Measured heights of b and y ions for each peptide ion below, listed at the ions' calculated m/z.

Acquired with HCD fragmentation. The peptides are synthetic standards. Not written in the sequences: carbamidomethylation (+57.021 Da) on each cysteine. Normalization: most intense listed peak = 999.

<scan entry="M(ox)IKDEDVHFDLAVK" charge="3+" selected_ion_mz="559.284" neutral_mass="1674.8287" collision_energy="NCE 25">
<x>147.11 159.11 246.18 261.13 317.22 374.66 389.22 415.23 430.30 464.77 492.73 504.25 522.28 545.33 566.26 586.80 623.77 633.29 644.31 680.32 692.40 708.36 715.83 748.32 764.90 765.37 829.46 847.39 984.45</x>
<rel>208 1 55 45 19 8 15 340 73 999 211 55 31 57 47 71 182 22 140 177 310 209 386 482 19 94 52 103 7</rel>
<ion>"y1" "y3++" "y2" "b2" "y3" "b6++" "b3" "y7++" "y4" "y8++" "b8++" "b4" "y9++" "y5" "b9++" "y10++" "b10++" "b5" "y11++" "b11++" "y6" "y12++" "b12++" "b6" "y13++" "b13++" "y7" "b7" "b8"</ion>
</scan>

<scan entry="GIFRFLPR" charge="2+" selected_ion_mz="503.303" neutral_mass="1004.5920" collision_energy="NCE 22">
<x>175.12 272.17 474.28 532.32 734.43 831.49</x>
<rel>399 391 336 380 999 253</rel>
<ion>"y1" "y2" "b4" "y4" "b6" "b7"</ion>
</scan>

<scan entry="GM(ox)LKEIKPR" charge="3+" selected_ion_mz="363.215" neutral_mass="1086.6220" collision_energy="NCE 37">
<x>136.59 175.12 200.64 205.06 257.18 272.17 318.15 385.75 400.27 442.29 513.35 575.29 642.39 770.49</x>
<rel>23 579 15 114 25 999 30 95 221 22 249 22 310 34</rel>
<ion>"y2++" "y1" "y3++" "b2" "y4++" "y2" "b3" "y6++" "y3" "y7++" "y4" "b5" "y5" "y6"</ion>
</scan>

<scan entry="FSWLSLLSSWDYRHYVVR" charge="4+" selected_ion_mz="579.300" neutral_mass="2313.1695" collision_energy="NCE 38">
<x>175.12 235.11 496.77 536.32 554.29 647.33 673.38 690.84 734.36 790.90 847.44 890.96 947.50</x>
<rel>492 125 960 112 76 189 126 339 999 561 75 418 108</rel>
<ion>"y1" "b2" "y7++" "y4" "y8++" "y9++" "y5" "y10++" "y11++" "y12++" "y13++" "y14++" "y15++"</ion>
</scan>

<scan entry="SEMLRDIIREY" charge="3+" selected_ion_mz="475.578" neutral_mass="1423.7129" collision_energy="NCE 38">
<x>182.08 217.08 311.12 467.22 482.76 539.31 580.31 604.83 669.35 693.39 732.33 808.42</x>
<rel>186 253 17 86 89 307 159 999 280 151 34 151</rel>
<ion>"y1" "b2" "y2" "y3" "y7++" "y8++" "y4" "y9++" "y10++" "y5" "b6" "y6"</ion>
</scan>

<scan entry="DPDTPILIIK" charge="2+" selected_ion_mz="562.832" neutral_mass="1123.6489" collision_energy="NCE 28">
<x>147.11 213.09 260.20 328.11 348.75 373.28 399.28 429.16 456.79 486.36 505.32 526.21 599.45 639.30 696.50 752.38 797.55 865.47 912.58 978.55 1009.63</x>
<rel>215 411 250 472 114 114 15 513 3 91 444 8 38 20 999 47 258 65 306 23 7</rel>
<ion>"y1" "b2" "y2" "b3" "y6++" "y3" "y7++" "b4" "y8++" "y4" "y9++" "b5" "y5" "b6" "y6" "b7" "y7" "b8" "y8" "b9" "y9"</ion>
</scan>

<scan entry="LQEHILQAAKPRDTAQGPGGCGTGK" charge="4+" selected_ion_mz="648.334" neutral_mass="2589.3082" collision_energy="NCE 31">
<x>147.11 204.13 242.15 305.18 311.17 362.20 367.17 367.71 371.19 395.68 431.74 459.71 467.26 500.95 502.78 508.25 522.23 529.59 534.63 558.31 566.83 576.95 579.26 601.00 619.64 621.34 636.28 657.33 671.36 690.37 695.03 729.84 733.33 734.42 740.71 750.92 762.72 783.73 790.35 793.89 796.40 815.41 826.42 829.41 836.96 862.48 864.93 900.99 918.41 928.96 929.50 933.52 985.50 1004.55 1006.54 1042.04 1090.49</x>
<rel>76 156 514 40 22 83 999 26 93 407 102 42 85 28 34 150 75 26 18 85 22 53 123 346 64 267 441 130 29 27 76 747 495 82 392 22 28 894 594 140 26 65 194 233 209 71 239 256 26 91 380 98 153 120 36 71 39</rel>
<ion>"y1" "y2" "b2" "y3" "b5++" "y4" "y8++" "b6++" "b3" "y9++" "b7++" "y10++" "b8++" "b13+++" "b9++" "b4" "y5" "y16+++" "b14+++" "b15+++" "b10++" "y18+++" "y6" "b16+++" "y19+++" "b5" "y7" "y20+++" "b19+++" "b20+++" "y21+++" "y15++" "y8" "b6" "y22+++" "b13++" "b22+++" "y23+++" "y9" "y16++" "b23+++" "b24+++" "y24+++" "y17++" "b15++" "b7" "y18++" "b16++" "y10" "y19++" "b17++" "b8" "y20++" "b9" "b19++" "y21++" "y12"</ion>
</scan>

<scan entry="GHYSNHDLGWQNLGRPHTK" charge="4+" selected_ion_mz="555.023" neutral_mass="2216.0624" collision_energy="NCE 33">
<x>147.11 195.09 248.16 348.65 389.84 406.16 462.70 482.27 491.21 525.79 553.62 559.23 579.27 584.25 647.34 648.28 657.31 705.30 761.40 808.48</x>
<rel>350 210 225 193 53 999 167 67 180 89 79 341 68 83 373 168 68 128 201 92</rel>
<ion>"y1" "b2" "y2" "b6++" "b10+++" "b7++" "b8++" "y4" "b9++" "y9++" "y14+++" "b5" "b15+++" "b10++" "y11++" "b11++" "b17+++" "b12++" "y13++" "y7"</ion>
</scan>

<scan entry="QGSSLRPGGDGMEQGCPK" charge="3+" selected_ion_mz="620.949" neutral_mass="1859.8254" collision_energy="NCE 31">
<x>147.11 186.09 244.17 295.14 359.66 404.20 420.72 461.22 589.28 616.76 636.79 694.81 718.32 751.35 794.86 838.38 849.36 857.87 866.89 906.38 955.46 1135.45 1232.50 1272.56</x>
<rel>100 106 999 42 14 121 15 514 563 230 15 395 780 278 344 533 87 57 528 230 20 24 101 17</rel>
<ion>"y1" "b2" "y2" "y5++" "y6++" "y3" "b9++" "y4" "y5" "y12++" "b13++" "y13++" "y6" "y14++" "y15++" "y16++" "y7" "b17++" "y17++" "y8" "b10" "y11" "y12" "b13"</ion>
</scan>

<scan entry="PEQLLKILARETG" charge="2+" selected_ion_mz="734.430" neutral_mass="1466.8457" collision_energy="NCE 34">
<x>177.09 227.10 355.16 444.27 462.23 468.25 500.81 533.27 557.35 581.33 581.87 621.38 646.35 685.90 696.91 709.42 759.44 822.51 887.53 935.59 1000.61 1006.63 1113.70 1241.76 1370.80</x>
<rel>20 404 999 22 62 442 26 215 18 145 48 150 459 121 46 51 676 65 895 26 697 17 351 200 70</rel>
<ion>"y2" "b2" "b3" "y8++" "y4" "b4" "y9++" "y5" "y10++" "b5" "b10++" "y11++" "y6" "y12++" "b12++" "b6" "y7" "b7" "y8" "b8" "y9" "b9" "y10" "y11" "y12"</ion>
</scan>

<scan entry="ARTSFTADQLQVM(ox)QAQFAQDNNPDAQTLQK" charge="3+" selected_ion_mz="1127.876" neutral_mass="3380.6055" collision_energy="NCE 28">
<x>147.11 228.15 275.17 388.26 489.30 489.74 546.28 563.29 610.31 617.36 659.84 664.34 688.40 733.36 735.38 797.39 803.43 832.91 850.41 896.94 900.48 970.47 978.46 1014.52 1091.55 1128.56 1219.61 1243.59 1318.68 1371.65 1442.69 1465.71 1589.76 1593.77 1664.81 1792.86</x>
<rel>48 26 108 57 137 16 26 34 31 53 48 33 113 25 63 34 42 53 144 17 366 25 119 78 137 999 168 88 155 72 88 48 44 23 18 19</rel>
<ion>"y1" "b2" "y2" "y3" "y4" "b9++" "b10++" "b5" "b11++" "y5" "b12++" "b6" "y6" "b13++" "b7" "b14++" "y7" "b15++" "b8" "b16++" "y8" "b17++" "b9" "y9" "b10" "y10" "b11" "y11" "b12" "y12" "y13" "b13" "y14" "b14" "b15" "b16"</ion>
</scan>